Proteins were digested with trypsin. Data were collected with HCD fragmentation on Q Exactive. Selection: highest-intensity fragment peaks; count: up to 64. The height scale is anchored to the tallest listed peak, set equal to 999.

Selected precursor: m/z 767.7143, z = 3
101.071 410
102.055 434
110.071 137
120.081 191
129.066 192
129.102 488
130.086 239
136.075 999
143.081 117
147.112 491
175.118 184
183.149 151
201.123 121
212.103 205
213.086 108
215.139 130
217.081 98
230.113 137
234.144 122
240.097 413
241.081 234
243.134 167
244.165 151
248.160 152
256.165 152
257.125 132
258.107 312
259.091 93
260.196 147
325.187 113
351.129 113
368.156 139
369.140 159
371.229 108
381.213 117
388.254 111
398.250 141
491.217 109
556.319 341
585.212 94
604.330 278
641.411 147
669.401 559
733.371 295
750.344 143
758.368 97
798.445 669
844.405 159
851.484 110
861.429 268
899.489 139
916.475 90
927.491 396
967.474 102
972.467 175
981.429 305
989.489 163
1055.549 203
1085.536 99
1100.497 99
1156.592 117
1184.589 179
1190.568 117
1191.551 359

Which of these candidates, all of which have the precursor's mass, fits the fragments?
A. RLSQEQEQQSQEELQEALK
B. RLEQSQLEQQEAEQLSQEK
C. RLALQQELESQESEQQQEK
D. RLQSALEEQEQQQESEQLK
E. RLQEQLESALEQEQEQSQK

D, sequence RLQSALEEQEQQQESEQLK.

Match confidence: very strong
Annotation: 101.071 immonium Q, 102.055 immonium E, 129.102 y1-H2O, 130.086 y1-NH3, 147.112 y1, 260.196 y2, 371.229 y3-NH3, 388.254 y3, 398.250 b3, 556.319 b5, 604.330 y5, 641.411 a6, 669.401 b6, 733.371 y6, 798.445 b7, 844.405 y7-NH3, 861.429 y7, 899.489 a8, 927.491 b8, 972.467 y8-NH3, 989.489 y8, 1055.549 b9, 1156.592 a10, 1184.589 b10